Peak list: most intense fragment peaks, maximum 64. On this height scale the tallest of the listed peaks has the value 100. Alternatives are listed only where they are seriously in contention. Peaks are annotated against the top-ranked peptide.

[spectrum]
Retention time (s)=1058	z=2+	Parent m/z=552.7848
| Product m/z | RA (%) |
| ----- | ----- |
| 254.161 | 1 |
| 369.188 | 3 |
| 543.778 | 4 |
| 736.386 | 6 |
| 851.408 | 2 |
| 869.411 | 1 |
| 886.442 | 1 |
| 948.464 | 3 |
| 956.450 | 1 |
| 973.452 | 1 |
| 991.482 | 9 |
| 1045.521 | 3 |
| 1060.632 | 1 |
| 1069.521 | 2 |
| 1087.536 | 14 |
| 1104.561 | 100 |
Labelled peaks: 736.386 -> y6+ | 851.408 -> y7+ +D | 948.464 -> y8+ +P | 254.161 -> b2+ +RP | 369.188 -> b3+ +D | 886.442 -> b7+ | 869.411 -> b7-NH3+ | 956.450 -> b8-NH3+ | 543.778 -> precursor-H2O++ | 1104.561 -> precursor+
Best candidate: RPDSRHHSL - 90%
Mods: none
Chemical formula: C45H73N19O14
Precursor mass error: -3.1 ppm
Matched intensity: 80%
Bonds covered: 4 of 8
From protein: tRNA-splicing endonuclease subunit Sen34 (TSEN34, Q9BSV6)
Position in protein: 73-81
Taxon: Homo sapiens
Residues the ladder does not order: S4-H7, S8-L9

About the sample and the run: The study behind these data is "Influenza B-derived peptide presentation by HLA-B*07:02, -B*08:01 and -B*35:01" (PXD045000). Species: Homo sapiens. The sample: strain: C1R.B*07:02; material: B-lymphoblastoid cells; genotype: transfected with HLA-B*07:02; treatment: uninfected; extract: HLA class I peptides immunopurified with W6/32 antibody; fraction: pool 5. The samples were not digested with a protease. Instrument: Q Exactive.